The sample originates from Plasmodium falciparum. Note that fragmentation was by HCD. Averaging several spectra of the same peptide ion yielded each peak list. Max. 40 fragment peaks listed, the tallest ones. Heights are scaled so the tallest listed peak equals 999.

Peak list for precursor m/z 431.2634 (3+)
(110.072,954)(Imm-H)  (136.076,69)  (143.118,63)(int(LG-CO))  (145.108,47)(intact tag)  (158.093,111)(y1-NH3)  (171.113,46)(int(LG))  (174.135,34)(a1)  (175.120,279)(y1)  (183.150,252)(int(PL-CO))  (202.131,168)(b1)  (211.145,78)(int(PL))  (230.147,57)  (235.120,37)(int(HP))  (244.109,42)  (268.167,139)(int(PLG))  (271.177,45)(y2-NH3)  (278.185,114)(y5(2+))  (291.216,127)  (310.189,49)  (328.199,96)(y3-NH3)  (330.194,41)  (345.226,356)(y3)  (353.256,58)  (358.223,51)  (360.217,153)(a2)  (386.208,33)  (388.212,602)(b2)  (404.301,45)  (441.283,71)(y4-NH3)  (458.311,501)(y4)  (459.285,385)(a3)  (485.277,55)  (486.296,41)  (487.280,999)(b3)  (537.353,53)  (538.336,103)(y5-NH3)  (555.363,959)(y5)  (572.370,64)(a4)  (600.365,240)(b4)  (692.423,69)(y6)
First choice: [+144.1021]-GWVIHPLGLR, 0.99
PTMs: an iTRAQ 4-plex tag on the N-terminus | Elemental formula: C59[13C]3H98N17[15N]O12 | Cleavages seen: 8 of 9 | Order not shown by the fragments: G8-L9